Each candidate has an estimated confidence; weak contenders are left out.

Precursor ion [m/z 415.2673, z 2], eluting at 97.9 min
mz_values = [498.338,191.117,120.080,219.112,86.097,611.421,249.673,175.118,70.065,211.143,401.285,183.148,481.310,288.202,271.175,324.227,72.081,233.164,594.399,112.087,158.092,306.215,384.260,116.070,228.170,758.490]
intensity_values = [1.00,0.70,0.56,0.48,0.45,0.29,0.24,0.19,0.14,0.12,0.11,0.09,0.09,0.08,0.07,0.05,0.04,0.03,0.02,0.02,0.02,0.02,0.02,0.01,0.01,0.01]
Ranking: {"AFLPLIR": "70%", "AFLPLLR": "30%"}
Leucine and isoleucine cannot be told apart here.
Fragment matches for the first candidate: [(175.118, "y1"), (288.202, "y2"), (401.285, "y3"), (498.338, "y4"), (249.673, "y4²⁺"), (611.421, "y5"), (306.215, "y5²⁺"), (758.490, "y6"), (219.112, "b2"), (158.092, "y1-NH3"), (271.175, "y2-NH3"), (384.260, "y3-NH3"), (481.310, "y4-NH3"), (594.399, "y5-NH3"), (191.117, "a2"), (183.148, "int LP-CO"), (211.143, "int LP"), (324.227, "int LPL"), (70.065, "immonium P"), (86.097, "immonium L/I"), (112.087, "immonium R-NH3"), (120.080, "immonium F")]

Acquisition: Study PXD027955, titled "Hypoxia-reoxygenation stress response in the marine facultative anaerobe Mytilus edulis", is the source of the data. Sample: Mytilus edulis. Recorded for this sample: material: digestive gland mitochondria; extract: phosphoprotein enrichment; treatment: normoxic control. Digestion of the proteins employed trypsin. Tandem mass spectra were obtained on Q Exactive.